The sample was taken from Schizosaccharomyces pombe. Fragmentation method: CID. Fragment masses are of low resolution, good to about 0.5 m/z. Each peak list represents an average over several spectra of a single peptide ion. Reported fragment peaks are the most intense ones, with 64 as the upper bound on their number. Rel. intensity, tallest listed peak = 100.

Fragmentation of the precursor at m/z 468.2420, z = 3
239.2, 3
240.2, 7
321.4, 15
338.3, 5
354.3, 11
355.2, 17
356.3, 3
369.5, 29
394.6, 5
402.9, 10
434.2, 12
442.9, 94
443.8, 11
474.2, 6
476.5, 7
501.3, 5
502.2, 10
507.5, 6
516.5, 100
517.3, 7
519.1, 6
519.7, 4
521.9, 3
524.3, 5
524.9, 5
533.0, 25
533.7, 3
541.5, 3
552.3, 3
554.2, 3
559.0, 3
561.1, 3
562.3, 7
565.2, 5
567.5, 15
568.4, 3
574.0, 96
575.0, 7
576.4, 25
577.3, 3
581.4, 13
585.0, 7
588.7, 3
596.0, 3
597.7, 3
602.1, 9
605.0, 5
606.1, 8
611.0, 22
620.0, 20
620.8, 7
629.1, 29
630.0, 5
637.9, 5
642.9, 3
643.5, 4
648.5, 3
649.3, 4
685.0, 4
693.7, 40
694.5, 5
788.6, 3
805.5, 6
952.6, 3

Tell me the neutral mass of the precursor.
Taking the proton mass 1.00728 off the m/z and then multiplying by 3 gives 1401.704 Da.

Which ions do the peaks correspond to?
y3 = 321.4, y4 = 434.2, y5 = 581.4, y6²⁺ = 369.5, y7²⁺ = 442.9, y8²⁺ = 516.5, y9²⁺ = 574.0, y10²⁺ = 637.9, b2-H2O = 239.2, b2-NH3 = 240.2, b3-H2O = 354.3, b3-NH3 = 355.2, b4-H2O = 501.3, b4-NH3 = 502.2, b6-H2O²⁺ = 402.9, b8-H2O²⁺ = 533.0, b9-H2O²⁺ = 576.4, b10-H2O²⁺ = 620.0, b10²⁺ or y10-H2O²⁺ = 629.1, b3-NH3 M+1 = 356.3

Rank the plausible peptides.
QQDFFRFLSSK
How sure: 0.99

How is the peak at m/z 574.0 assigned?
m/z 574.0 represents y9²⁺, namely the last 9 residues (DFFRFLSSK), charge 2+.

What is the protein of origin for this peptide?
Eukaryotic translation initiation factor 3 subunit B (SPAC25G10.08, Q10425), residues 54 to 64.

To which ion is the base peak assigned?
m/z: 516.5 | Ion: y8²⁺ | Description: the last 8 residues (FFRFLSSK), charge 2+

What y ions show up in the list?
y3, y4, y5, y6, y7, y8, y9 and y10.